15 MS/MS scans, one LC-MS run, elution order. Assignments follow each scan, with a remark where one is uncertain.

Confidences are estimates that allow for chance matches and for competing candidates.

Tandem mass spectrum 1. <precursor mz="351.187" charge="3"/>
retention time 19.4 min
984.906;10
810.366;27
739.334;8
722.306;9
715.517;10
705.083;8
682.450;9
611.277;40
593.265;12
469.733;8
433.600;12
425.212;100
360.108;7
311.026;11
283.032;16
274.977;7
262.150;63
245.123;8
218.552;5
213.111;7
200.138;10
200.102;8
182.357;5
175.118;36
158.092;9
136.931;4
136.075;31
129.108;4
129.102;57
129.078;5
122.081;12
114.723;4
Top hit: LKAQGEYSR
Confidence: secure, 99%
PTMs: none; Share of listed intensity explained: 67%; Taxon: Homo sapiens; Order not fixed by the main ion series: G5-E6
Peak assignments: 136.075 is imm Y | 158.092 is y1-NH3 | 175.118 is y1 | 200.102 is internal-AQ | 200.138 is internal-KA | 213.111 is y3^2+ | 245.123 is y2-NH3 | 262.150 is y2 | 425.212 is y3 | 469.733 is y8^2+ | 593.265 is y5-H2O | 611.277 is y5 | 722.306 is y6-NH3 | 739.334 is y6 | 810.366 is y7

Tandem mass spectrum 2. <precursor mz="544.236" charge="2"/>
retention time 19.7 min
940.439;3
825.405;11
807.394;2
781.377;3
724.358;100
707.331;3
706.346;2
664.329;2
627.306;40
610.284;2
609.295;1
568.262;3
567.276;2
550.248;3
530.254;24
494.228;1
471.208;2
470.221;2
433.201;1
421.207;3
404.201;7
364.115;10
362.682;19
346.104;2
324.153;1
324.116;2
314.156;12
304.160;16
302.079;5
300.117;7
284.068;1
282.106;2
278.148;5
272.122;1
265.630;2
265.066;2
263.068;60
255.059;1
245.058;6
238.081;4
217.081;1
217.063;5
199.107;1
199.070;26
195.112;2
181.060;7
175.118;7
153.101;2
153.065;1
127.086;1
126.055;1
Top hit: M(ox)DTPPPEER
Confidence: secure, 99%
PTMs: oxidation on M1; Share of listed intensity explained: 87%; Taxon: Homo sapiens; Order not fixed by the main ion series: none
Peak assignments: 175.118 is y1 | 195.112 is internal-PP | 199.070 is b2-CH4SO | 199.107 is internal-TP | 217.081 is internal-DT | 245.058 is b2-H2O | 263.068 is b2 | 265.630 is y4^2+ | 300.117 is b3-CH4SO | 304.160 is y2 | 314.156 is y5^2+ | 324.153 is internal-PPE | 346.104 is b3-H2O | 362.682 is y6^2+ | 364.115 is b3 | 404.201 is y7-H2O^2+ | 421.207 is internal-PPPE | 433.201 is y3 | 530.254 is y4 | 550.248 is internal-PPPEE | 609.295 is y5-H2O | 610.284 is y5-NH3 | 627.306 is y5 | 706.346 is y6-H2O | 707.331 is y6-NH3 | 724.358 is y6 | 807.394 is y7-H2O | 825.405 is y7 | 940.439 is y8

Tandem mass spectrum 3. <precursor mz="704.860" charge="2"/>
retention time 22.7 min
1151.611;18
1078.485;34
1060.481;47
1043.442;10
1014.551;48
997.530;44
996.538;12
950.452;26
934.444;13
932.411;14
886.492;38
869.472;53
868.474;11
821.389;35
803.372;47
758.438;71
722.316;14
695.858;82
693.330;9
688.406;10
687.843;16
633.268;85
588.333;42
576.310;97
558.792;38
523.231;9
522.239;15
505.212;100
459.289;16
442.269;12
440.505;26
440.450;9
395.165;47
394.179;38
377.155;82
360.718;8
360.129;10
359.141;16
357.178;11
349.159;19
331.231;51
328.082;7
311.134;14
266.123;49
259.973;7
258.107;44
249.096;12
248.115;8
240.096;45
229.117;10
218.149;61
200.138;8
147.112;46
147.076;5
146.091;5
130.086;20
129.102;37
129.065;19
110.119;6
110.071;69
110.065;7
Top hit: Q(deam)QHQQAVEQIAK
Confidence: secure, 98%
PTMs: deamidation on Q1; Share of listed intensity explained: 83%; Taxon: Homo sapiens; Order not fixed by the main ion series: Q1-Q2
Peak assignments: 110.071 is imm H | 129.102 is y1-H2O | 130.086 is y1-NH3 | 147.112 is y1 | 200.138 is y2-H2O | 218.149 is y2 | 229.117 is internal-VE | 240.096 is b2-H2O | 258.107 is b2 | 266.123 is internal-QH | 331.231 is y3 | 377.155 is b3-H2O | 394.179 is internal-QHQ | 395.165 is b3 | 442.269 is y4-NH3 | 459.289 is y4 | 505.212 is b4-H2O | 522.239 is internal-QHQQ | 576.310 is y10^2+ | 588.333 is y5 | 633.268 is b5-H2O | 695.858 is precursor-H2O^2+ | 722.316 is b6 | 758.438 is y7 | 803.372 is b7-H2O | 821.389 is b7 | 868.474 is y8-H2O | 869.472 is y8-NH3 | 886.492 is y8 | 932.411 is b8-H2O | 996.538 is y9-H2O | 997.530 is y9-NH3 | 1014.551 is y9 | 1060.481 is b9-H2O | 1078.485 is b9 | 1151.611 is y10

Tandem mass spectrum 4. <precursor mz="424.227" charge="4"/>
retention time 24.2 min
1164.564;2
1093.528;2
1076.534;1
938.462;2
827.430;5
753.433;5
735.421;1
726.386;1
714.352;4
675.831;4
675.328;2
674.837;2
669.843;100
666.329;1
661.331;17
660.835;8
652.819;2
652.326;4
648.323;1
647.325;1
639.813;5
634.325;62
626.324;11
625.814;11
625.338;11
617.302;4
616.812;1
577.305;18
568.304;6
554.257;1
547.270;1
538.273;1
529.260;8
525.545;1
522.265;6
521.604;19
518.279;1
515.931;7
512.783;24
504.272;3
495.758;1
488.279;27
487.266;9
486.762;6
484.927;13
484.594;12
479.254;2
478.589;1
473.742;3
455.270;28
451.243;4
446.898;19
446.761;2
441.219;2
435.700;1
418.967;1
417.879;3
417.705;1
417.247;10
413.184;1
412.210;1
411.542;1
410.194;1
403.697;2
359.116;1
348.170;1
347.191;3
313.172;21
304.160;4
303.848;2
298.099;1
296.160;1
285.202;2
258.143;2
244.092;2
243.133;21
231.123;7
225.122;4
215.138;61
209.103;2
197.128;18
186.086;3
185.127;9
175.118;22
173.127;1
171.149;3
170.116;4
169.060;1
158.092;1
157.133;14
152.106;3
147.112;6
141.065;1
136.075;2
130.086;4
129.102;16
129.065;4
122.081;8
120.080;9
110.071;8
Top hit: LEIANEDRKHALER
Confidence: secure, 99%
PTMs: none; Share of listed intensity explained: 70%; Taxon: Homo sapiens; Order not fixed by the main ion series: L1-E2
Peak assignments: 110.071 is imm H | 157.133 is internal-IA-CO | 158.092 is y1-NH3 | 175.118 is y1 | 185.127 is internal-IA | 186.086 is internal-AN | 209.103 is internal-HA | 215.138 is a2 | 225.122 is b2-H2O | 243.133 is b2 | 244.092 is internal-NE | 285.202 is internal-RK | 303.848 is y7^3+ | 304.160 is y2 | 313.172 is y5^2+ | 359.116 is internal-NED | 417.247 is y3 | 446.761 is y7-NH3^2+ | 446.898 is y11^3+ | 455.270 is y7^2+ | 484.594 is y12^3+ | 484.927 is y12^3+ 13C | 488.279 is y4 | 504.272 is y8-NH3^2+ | 512.783 is y8^2+ | 568.304 is y9-H2O^2+ | 577.305 is y9^2+ | 625.338 is y5 | 625.814 is y10-NH3^2+ | 634.325 is y10^2+ | 652.326 is b6-H2O | 660.835 is y11-H2O^2+ | 661.331 is y11-NH3^2+ | 669.843 is y11^2+ | 726.386 is y12^2+ | 735.421 is y6-H2O | 753.433 is y6

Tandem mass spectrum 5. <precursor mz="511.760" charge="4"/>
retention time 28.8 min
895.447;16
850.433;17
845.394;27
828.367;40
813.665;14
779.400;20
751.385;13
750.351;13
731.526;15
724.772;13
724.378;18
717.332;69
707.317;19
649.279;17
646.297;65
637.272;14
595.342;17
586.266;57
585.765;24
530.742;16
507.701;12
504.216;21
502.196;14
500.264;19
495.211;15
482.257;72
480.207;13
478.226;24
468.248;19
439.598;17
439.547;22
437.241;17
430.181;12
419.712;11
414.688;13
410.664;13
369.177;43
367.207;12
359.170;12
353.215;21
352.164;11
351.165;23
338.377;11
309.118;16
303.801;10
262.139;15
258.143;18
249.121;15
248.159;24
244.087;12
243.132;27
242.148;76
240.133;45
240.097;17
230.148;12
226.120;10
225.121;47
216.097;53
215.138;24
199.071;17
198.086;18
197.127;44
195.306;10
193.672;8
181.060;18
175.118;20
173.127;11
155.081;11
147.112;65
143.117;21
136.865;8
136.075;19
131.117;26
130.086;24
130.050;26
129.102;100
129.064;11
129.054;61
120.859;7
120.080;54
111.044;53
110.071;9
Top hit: EKELLELQSQQAC(cam)THTK picked at isotope +1
Confidence: probable, 90%
PTMs: carbamidomethylation on C13; Share of listed intensity explained: 43%; Taxon: Homo sapiens; Order not fixed by the main ion series: E1-K2, E3-L4, L5-Q8, S9-Q10, C13-H15
Peak assignments: 110.071 is imm H | 129.102 is y1-H2O | 130.086 is y1-NH3 | 147.112 is y1 | 230.148 is a2 | 240.133 is b2-H2O | 248.159 is y2 | 258.143 is b2 | 359.170 is y6^2+ | 367.207 is y3-H2O | 369.177 is b3-H2O | 414.688 is y7-NH3^2+ | 468.248 is y4-H2O | 478.226 is y8-H2O^2+ | 482.257 is b4-H2O | 500.264 is b4 | 530.742 is y9^2+ | 585.765 is y10-H2O^2+ | 586.266 is y10-NH3^2+ | 595.342 is b5-H2O | 646.297 is y5 | 707.317 is y12-NH3^2+ | 717.332 is y6 | 724.378 is b6-H2O | 828.367 is y7-NH3 | 845.394 is y7

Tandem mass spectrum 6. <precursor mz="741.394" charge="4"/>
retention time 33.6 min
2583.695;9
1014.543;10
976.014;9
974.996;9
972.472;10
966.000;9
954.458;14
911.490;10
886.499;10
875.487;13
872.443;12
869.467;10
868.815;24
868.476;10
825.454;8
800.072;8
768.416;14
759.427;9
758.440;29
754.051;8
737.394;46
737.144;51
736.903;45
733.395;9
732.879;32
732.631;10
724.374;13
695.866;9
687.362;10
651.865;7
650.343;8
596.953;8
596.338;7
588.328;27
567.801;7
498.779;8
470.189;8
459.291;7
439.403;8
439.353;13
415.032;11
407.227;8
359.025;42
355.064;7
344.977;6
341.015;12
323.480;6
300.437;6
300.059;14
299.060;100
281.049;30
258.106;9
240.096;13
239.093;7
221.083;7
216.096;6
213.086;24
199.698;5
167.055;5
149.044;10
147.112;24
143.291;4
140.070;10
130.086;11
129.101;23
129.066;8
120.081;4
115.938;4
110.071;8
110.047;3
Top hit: ETEQLRSQLQTLKQQHQQAVEQIAK
Confidence: probable, 90%
PTMs: none; Share of listed intensity explained: 49%; Taxon: Homo sapiens; Order not fixed by the main ion series: E1-T2, Q4-Q8, L9-Q10, T11-L12, K13-H16, A19-V20, Q22-A24
Peak assignments: 110.071 is imm H | 129.101 is y1-H2O | 130.086 is y1-NH3 | 147.112 is y1 | 213.086 is b2-H2O | 459.291 is y4 | 470.189 is b4-H2O | 498.779 is y9-H2O^2+ | 567.801 is y10-NH3^2+ | 588.328 is y5 | 650.343 is b16^3+ | 695.866 is y12-NH3^2+ | 736.903 is precursor-H2O^4+ | 737.144 is precursor-NH3^4+ | 737.394 is precursor-NH3^4+ 13C | 758.440 is y7 | 759.427 is y13-H2O^2+ | 768.416 is y13^2+ | 868.476 is y22^3+ | 868.815 is y22^3+ 13C | 869.467 is y8-NH3 | 875.487 is y15^2+ | 886.499 is y8 | 911.490 is y23^3+ | 954.458 is b8-H2O | 966.000 is b16-H2O^2+ | 972.472 is b8 | 974.996 is b16^2+ | 1014.543 is y9

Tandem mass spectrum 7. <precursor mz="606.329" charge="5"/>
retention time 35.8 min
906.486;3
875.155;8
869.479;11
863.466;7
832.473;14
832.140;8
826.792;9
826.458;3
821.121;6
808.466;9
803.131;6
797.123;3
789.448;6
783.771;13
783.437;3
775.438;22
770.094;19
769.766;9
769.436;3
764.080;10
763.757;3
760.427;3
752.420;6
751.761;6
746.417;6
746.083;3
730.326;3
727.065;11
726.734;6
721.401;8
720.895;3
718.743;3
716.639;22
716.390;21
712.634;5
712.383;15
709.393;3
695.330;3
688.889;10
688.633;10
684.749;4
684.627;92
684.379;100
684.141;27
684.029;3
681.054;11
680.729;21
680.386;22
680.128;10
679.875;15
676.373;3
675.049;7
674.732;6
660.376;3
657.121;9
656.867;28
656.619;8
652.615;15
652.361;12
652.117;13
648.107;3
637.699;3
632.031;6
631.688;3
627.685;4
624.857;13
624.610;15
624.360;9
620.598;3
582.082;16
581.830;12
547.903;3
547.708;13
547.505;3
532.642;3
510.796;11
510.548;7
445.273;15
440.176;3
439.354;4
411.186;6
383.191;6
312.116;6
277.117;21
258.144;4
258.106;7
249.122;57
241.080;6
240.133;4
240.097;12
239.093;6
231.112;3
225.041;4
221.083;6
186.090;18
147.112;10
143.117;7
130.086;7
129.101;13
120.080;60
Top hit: FEQEAVAVDSNLRVRELQRKVDGIQK
Confidence: probable, 90%
PTMs: none; Share of listed intensity explained: 22%; Taxon: Homo sapiens; Order not fixed by the main ion series: F1-E2, D9-D22, G23-Q25
Peak assignments: 120.080 is imm F | 129.101 is y1-H2O | 130.086 is y1-NH3 | 147.112 is y1 | 249.122 is a2 | 258.144 is y2-NH3 | 277.117 is b2 | 445.273 is y4 | 718.743 is y18^3+ | 751.761 is y19^3+ | 775.438 is y20^3+ | 808.466 is y21^3+ | 832.140 is y22^3+ | 832.473 is y22^3+ 13C | 875.155 is y23^3+

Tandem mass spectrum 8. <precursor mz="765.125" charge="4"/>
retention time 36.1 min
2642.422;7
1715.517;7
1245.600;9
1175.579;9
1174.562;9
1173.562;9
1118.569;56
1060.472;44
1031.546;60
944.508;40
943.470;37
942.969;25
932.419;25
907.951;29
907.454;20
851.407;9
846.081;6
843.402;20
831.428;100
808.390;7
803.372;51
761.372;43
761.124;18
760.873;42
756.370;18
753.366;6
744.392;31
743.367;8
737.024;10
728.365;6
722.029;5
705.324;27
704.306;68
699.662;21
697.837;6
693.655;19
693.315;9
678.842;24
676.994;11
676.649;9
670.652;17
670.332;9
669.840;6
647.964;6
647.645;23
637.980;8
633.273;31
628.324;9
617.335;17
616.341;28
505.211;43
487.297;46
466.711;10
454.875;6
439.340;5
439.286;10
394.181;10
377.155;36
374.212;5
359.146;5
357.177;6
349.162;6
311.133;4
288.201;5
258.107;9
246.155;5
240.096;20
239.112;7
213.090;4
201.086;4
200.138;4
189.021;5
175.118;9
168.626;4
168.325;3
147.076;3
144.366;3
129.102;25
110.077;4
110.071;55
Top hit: (pyro)-QQHQQAVEQIAKAEETHSSLSQELQAR
Confidence: secure, 99%
PTMs: cyclisation to pyroglutamate on the N-terminus; Share of listed intensity explained: 78%; Taxon: Homo sapiens; Order not fixed by the main ion series: Q1-Q2, A13-E14
Peak assignments: 110.071 is imm H | 175.118 is y1 | 200.138 is internal-AK | 201.086 is internal-AE | 239.112 is internal-TH | 240.096 is b2 | 246.155 is y2 | 258.107 is internal-EQ | 349.162 is a3 | 357.177 is internal-VEQ | 359.146 is b3-H2O | 374.212 is y3 | 377.155 is b3 | 394.181 is internal-QHQ | 466.711 is b8^2+ | 487.297 is y4 | 505.211 is b4 | 616.341 is y5 | 628.324 is y11^2+ | 633.273 is b5 | 669.840 is y12-H2O^2+ | 670.332 is y12-NH3^2+ | 678.842 is y12^2+ | 704.306 is b6 | 705.324 is b19^3+ | 743.367 is y13^2+ | 744.392 is y6 | 760.873 is precursor-NH3^4+ | 761.124 is precursor-NH3^4+ 13C | 761.372 is precursor-NH3^4+ 13C2 | 803.372 is b7 | 831.428 is y7 | 843.402 is y15^2+ | 851.407 is b15^2+ | 907.454 is y16^2+ | 907.951 is y16^2+ 13C | 932.419 is b8 | 942.969 is y17^2+ | 943.470 is y17^2+ 13C | 944.508 is y8 | 1031.546 is y9 | 1060.472 is b9 | 1118.569 is y10 | 1173.562 is b10 | 1174.562 is b10 13C

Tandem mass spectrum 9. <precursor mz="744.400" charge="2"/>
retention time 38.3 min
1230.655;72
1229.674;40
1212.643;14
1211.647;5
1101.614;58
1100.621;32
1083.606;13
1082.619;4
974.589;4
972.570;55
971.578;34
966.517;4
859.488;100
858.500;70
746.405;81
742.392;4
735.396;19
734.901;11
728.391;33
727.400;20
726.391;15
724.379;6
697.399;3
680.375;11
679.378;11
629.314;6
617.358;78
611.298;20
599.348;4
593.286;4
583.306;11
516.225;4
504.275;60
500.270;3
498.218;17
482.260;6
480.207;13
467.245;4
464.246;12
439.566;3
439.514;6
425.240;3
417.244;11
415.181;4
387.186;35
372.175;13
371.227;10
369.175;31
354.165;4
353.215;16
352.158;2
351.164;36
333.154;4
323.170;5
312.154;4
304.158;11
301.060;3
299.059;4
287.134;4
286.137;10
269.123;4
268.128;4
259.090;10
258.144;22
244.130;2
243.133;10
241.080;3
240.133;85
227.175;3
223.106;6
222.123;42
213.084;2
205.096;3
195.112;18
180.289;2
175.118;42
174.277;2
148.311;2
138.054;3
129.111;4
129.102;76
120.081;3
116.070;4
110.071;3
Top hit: EKEELLQ(deam)LSIER
Confidence: favoured, 80%
Competing matches: EKEELLQLSIER picked at isotope +1 (outside chance, 15%)
The 1 Da shift has two readings: isotope or deamidation.
Taxon: Homo sapiens
Peak assignments under the best match: 175.118 is y1 | 227.175 is internal-LL | 240.133 is b2-H2O | 241.080 is internal-EE-H2O | 243.133 is internal-EL | 258.144 is b2 | 259.090 is internal-EE | 287.134 is y2-NH3 | 304.158 is y2 | 354.165 is internal-EEL-H2O | 369.175 is b3-H2O | 372.175 is internal-EEL | 387.186 is b3 | 417.244 is y3 | 498.218 is b4-H2O | 500.270 is internal-KEEL | 504.275 is y4 | 516.225 is b4 | 599.348 is y5-H2O | 611.298 is b5-H2O | 617.358 is y5 | 629.314 is b5 | 724.379 is b6-H2O | 728.391 is y6-H2O | 735.396 is precursor-H2O^2+ | 742.392 is b6 | 746.405 is y6 | 859.488 is y7 | 966.517 is b8-H2O | 972.570 is y8 | 1083.606 is y9-H2O | 1101.614 is y9 | 1212.643 is y10-H2O | 1230.655 is y10

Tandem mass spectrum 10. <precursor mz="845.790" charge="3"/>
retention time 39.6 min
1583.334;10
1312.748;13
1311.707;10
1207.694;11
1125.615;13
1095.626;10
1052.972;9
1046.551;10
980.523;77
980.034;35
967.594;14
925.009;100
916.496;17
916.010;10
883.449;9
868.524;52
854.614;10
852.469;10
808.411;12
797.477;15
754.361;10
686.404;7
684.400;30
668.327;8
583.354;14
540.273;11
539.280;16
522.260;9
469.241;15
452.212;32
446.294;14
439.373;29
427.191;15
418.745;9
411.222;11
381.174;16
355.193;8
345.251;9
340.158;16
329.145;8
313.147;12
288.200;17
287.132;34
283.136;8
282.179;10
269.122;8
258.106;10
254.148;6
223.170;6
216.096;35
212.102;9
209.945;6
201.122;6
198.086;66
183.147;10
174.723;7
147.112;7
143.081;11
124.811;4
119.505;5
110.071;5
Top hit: GSAAASLQPLAEQSQQVALTHTVVK picked at isotope +1
Confidence: probable, 90%
PTMs: none; Share of listed intensity explained: 65%; Taxon: Homo sapiens; Order not fixed by the main ion series: G1-A3, A5-Q8, P9-Q16
Peak assignments: 110.071 is imm H | 143.081 is internal-AA | 147.112 is y1 | 198.086 is b3-H2O | 201.122 is internal-SL | 216.096 is b3 | 258.106 is internal-EQ | 269.122 is b4-H2O | 282.179 is internal-PLA | 287.132 is b4 | 329.145 is internal-AEQ | 340.158 is b5-H2O | 345.251 is y3 | 411.222 is internal-PLAE | 427.191 is b6-H2O | 446.294 is y4 | 539.280 is internal-PLAEQ | 540.273 is b7-H2O | 583.354 is y5 | 668.327 is b8-H2O | 684.400 is y6 | 797.477 is y7 | 868.524 is y8 | 916.010 is y17-H2O^2+ | 916.496 is y17-NH3^2+ | 925.009 is y17^2+ | 967.594 is y9 | 980.034 is y18-H2O^2+ | 980.523 is y18-NH3^2+

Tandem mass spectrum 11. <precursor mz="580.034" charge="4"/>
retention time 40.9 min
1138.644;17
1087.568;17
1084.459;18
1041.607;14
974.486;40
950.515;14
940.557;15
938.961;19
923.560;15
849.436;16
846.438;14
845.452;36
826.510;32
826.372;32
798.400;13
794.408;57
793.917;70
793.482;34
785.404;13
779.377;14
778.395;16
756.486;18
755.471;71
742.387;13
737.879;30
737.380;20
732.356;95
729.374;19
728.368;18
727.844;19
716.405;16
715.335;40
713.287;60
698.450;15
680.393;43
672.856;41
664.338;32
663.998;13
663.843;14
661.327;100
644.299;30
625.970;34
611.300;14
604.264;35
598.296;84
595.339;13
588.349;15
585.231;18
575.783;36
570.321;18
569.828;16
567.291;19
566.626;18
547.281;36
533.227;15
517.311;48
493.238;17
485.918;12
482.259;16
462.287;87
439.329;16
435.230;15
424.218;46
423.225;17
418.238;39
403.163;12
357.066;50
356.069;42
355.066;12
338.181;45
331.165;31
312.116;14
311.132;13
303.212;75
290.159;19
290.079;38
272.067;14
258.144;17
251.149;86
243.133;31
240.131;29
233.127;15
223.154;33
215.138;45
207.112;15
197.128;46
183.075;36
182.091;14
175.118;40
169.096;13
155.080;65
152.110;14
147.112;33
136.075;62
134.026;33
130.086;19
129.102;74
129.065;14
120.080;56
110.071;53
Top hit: QAEIC(cam)Q(deam)LEEKLEIANEDRK
Confidence: probable, 90%
Competing matches: QAEIC(cam)QLEEKLEIANEDRK picked at isotope +1 (outside chance, 5%)
The 1 Da shift has two readings: isotope or deamidation.
PTMs: carbamidomethylation on C5 and deamidation on Q6; Share of listed intensity explained: 40%; Taxon: Homo sapiens; Order not fixed by the main ion series: Q1-I4, C5-Q6, E9-K10
Peak assignments under the best match: 129.102 is y1-H2O | 130.086 is y1-NH3 | 147.112 is y1 | 152.110 is y2^2+ | 182.091 is b2-H2O | 183.075 is b2-NH3 | 303.212 is y2 | 311.132 is b3-H2O | 312.116 is b3-NH3 | 331.165 is y5^2+ | 403.163 is internal-EIC(cam) | 418.238 is y3 | 423.225 is y7^2+ | 424.218 is b4-H2O | 547.281 is y4 | 575.783 is precursor-NH3^4+ | 585.231 is b5-NH3 | 625.970 is y15^3+ | 644.299 is y5-NH3 | 661.327 is y5 | 664.338 is y11-NH3^2+ | 672.856 is y11^2+ | 713.287 is b6-H2O | 715.335 is y6-NH3 | 727.844 is b12-H2O^2+ | 728.368 is y12-H2O^2+ | 732.356 is y6 | 737.380 is y12^2+ | 737.879 is y12^2+ 13C | 785.404 is y13-NH3^2+ | 793.917 is y13^2+ | 826.372 is b7-H2O | 849.436 is y14-H2O^2+ | 974.486 is y8 | 1084.459 is b9-H2O | 1087.568 is y9

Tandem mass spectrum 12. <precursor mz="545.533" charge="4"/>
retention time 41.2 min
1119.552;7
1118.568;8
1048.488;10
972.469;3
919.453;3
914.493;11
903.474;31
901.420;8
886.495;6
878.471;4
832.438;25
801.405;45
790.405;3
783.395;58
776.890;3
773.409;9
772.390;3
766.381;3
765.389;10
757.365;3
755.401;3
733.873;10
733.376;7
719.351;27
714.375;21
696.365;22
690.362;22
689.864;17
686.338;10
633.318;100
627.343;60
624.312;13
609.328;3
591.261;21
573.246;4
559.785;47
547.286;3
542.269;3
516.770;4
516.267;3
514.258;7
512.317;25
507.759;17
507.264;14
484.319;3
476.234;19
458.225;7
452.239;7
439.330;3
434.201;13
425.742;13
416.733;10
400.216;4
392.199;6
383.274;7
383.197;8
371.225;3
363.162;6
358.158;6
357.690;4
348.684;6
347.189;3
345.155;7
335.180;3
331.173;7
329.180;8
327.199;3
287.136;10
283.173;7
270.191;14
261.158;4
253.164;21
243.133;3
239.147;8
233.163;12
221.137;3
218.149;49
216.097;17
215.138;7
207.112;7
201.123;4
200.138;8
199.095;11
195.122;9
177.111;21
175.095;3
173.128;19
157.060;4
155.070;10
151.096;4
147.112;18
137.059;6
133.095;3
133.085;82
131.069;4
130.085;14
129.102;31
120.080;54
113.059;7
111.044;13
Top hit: LRLEN(deam)SSLFSQALKDEEAK
Confidence: secure, 99%
PTMs: deamidation on N5; Share of listed intensity explained: 74%; Taxon: Homo sapiens; Order not fixed by the main ion series: L1-R2
Peak assignments: 120.080 is imm F | 129.102 is y1-H2O | 130.085 is y1-NH3 | 147.112 is y1 | 200.138 is y2-H2O | 201.123 is y2-NH3 | 215.138 is internal-LE-CO | 216.097 is internal-SQ | 218.149 is y2 | 233.163 is internal-LF-CO | 243.133 is internal-LE | 253.164 is b2-NH3 | 261.158 is internal-LF | 270.191 is b2 | 329.180 is y3-H2O | 345.155 is internal-FSQ-H2O | 347.189 is y3 | 348.684 is b6-H2O^2+ | 357.690 is b6^2+ | 358.158 is internal-LEN(deam) | 363.162 is internal-FSQ | 383.274 is b3 | 392.199 is b7-H2O^2+ | 400.216 is internal-SQAL | 434.201 is internal-FSQA | 452.239 is y8^2+ | 458.225 is y4-H2O | 476.234 is y4 | 484.319 is a4 | 507.264 is y9-H2O^2+ | 507.759 is y9-NH3^2+ | 512.317 is b4 | 514.258 is internal-RLEN(deam) | 516.267 is y9^2+ | 516.770 is y9^2+ 13C | 559.785 is y10^2+ | 573.246 is y5-H2O | 591.261 is y5 | 609.328 is b5-H2O | 624.312 is y11-H2O^2+ | 627.343 is b5 | 633.318 is y11^2+ | 689.864 is y12^2+ | 690.362 is y12^2+ 13C | 696.365 is b6-H2O | 714.375 is b6 | 719.351 is y6 | 733.376 is y13^2+ | 733.873 is y13^2+ 13C | 773.409 is a7 | 776.890 is y14^2+ | 783.395 is b7-H2O | 801.405 is b7 | 832.438 is y7 | 886.495 is a8 | 903.474 is y8 | 914.493 is b8 | 1118.568 is y10

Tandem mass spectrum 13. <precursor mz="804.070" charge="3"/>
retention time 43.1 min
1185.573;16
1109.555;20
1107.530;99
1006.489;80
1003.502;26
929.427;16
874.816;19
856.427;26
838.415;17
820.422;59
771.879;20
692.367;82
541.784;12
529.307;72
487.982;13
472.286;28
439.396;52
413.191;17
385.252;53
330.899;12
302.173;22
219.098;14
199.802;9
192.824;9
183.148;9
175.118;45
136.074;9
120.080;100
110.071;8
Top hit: FQHVGTSVFLSVTGEQYGSPIR picked at isotope +1
Confidence: probable, 90%
PTMs: none; Share of listed intensity explained: 75%; Taxon: Homo sapiens; Order not fixed by the main ion series: F1-H3, V4-V8, L10-V12, G14-E15, P20-I21
Peak assignments: 110.071 is imm H | 120.080 is imm F | 136.074 is imm Y | 175.118 is y1 | 385.252 is y3 | 413.191 is b3 | 472.286 is y4 | 529.307 is y5 | 692.367 is y6 | 820.422 is y7 | 838.415 is b8-H2O | 856.427 is b8 | 1003.502 is b9 | 1006.489 is y9 | 1107.530 is y10

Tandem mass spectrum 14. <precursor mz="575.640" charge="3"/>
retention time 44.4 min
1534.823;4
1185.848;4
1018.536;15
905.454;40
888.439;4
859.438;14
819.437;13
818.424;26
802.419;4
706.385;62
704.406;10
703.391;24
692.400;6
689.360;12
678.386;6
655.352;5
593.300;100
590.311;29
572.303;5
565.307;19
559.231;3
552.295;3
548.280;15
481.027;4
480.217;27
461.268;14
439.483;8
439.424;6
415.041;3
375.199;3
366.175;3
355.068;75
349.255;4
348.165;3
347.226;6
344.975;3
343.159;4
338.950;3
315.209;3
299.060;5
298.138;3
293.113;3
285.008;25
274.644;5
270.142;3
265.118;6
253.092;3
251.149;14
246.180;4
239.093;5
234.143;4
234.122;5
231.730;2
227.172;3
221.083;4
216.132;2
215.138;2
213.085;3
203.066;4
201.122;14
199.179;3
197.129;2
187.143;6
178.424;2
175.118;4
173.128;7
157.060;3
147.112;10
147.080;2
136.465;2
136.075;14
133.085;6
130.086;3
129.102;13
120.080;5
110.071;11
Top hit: LHDNLIISDLENTVK picked at isotope +1
Confidence: probable, 90%
PTMs: none; Share of listed intensity explained: 59%; Taxon: Homo sapiens; Order not fixed by the main ion series: L1-H2
Peak assignments: 110.071 is imm H | 129.102 is y1-H2O | 130.086 is y1-NH3 | 147.112 is y1 | 173.128 is internal-IS-CO | 199.179 is internal-LI-CO | 201.122 is internal-IS | 203.066 is internal-SD | 227.172 is internal-LI | 246.180 is y2 | 251.149 is b2 | 253.092 is internal-HD | 343.159 is internal-DNL | 347.226 is y3 | 348.165 is b3-H2O | 366.175 is b3 | 461.268 is y4 | 480.217 is b4 | 565.307 is a5 | 572.303 is y5-H2O | 590.311 is y5 | 593.300 is b5 | 678.386 is a6 | 703.391 is y6 | 706.385 is b6 | 818.424 is y7 | 905.454 is y8 | 1018.536 is y9

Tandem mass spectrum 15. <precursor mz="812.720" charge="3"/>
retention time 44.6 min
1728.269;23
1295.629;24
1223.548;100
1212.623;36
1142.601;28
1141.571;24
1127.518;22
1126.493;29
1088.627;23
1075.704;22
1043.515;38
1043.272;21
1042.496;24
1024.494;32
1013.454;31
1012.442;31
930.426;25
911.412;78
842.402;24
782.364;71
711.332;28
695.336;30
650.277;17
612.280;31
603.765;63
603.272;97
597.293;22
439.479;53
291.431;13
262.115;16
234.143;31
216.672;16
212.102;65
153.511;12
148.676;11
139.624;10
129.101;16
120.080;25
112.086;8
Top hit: LDLSHEFSLVAPNTEANSFESK picked at isotope +1
Confidence: probable, 90%
PTMs: none; Share of listed intensity explained: 68%; Taxon: Homo sapiens; Order not fixed by the main ion series: L1-E6, S8-V10, S18-E20, S21-K22
Peak assignments: 120.080 is imm F | 129.101 is y1-H2O | 212.102 is internal-PN | 234.143 is y2 | 597.293 is y5 | 603.272 is y11-H2O^2+ | 603.765 is y11-NH3^2+ | 612.280 is y11^2+ | 695.336 is b6 | 711.332 is y6 | 782.364 is y7 | 842.402 is b7 | 911.412 is y8 | 1012.442 is y9 | 1013.454 is y9 13C | 1024.494 is b9-H2O | 1126.493 is y10 | 1141.571 is b10 | 1212.623 is b11 | 1223.548 is y11

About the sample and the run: This one is from Homo sapiens. Enzymatic digestion was performed using trypsin. Fragmentation was carried out by HCD.